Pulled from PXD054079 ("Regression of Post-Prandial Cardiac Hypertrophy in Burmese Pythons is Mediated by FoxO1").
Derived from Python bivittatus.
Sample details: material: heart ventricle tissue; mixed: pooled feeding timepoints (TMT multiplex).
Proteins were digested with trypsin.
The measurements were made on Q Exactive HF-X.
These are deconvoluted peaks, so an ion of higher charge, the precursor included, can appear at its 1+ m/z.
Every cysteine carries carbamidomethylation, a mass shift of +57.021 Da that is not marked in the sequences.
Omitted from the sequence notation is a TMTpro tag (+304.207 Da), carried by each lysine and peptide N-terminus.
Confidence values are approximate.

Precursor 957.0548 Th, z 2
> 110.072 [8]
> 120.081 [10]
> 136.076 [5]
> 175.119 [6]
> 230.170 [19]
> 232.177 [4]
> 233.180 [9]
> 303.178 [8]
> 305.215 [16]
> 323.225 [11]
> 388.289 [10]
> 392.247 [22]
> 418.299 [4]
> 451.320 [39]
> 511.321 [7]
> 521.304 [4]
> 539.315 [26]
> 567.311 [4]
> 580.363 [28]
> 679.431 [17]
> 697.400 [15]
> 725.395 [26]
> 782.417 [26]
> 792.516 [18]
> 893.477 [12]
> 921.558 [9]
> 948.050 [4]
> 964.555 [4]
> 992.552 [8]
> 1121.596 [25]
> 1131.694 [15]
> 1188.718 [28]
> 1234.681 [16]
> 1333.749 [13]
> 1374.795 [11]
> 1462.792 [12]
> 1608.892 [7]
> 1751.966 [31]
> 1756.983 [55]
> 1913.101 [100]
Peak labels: {"y1": 451.320, "y2": 580.363, "y3": 679.431, "y4": 792.516, "y5": 921.558, "y7": 1131.694, "y8": 1188.718, "y9": 1374.795, "b1": 392.247, "b2": 539.315, "b3": 725.395, "b4": 782.417, "b6": 992.552, "b7": 1121.596, "b8": 1234.681, "b9": 1333.749, "b10": 1462.792, "b2-H2O": 521.304, "a2": 511.321, "a3": 697.400, "a6": 964.555, "precursor-H2O^2": 948.050, "precursor": 1913.101, "F immonium": 120.081, "intact tag": 305.215}
Shortlist:
- SFWGPLELVEK (0.99)
Mods: only the fixed ones
Molecular formula: C79[13C]14H143N15[15N]4O23
Precursor error: -0.3 ppm
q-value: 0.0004
Source protein: Protein RUFY3 isoform X1 (RUFY3, A0A9F5N0I1)
Protein's organism: Python bivittatus
Observed mass: 1912.095 Da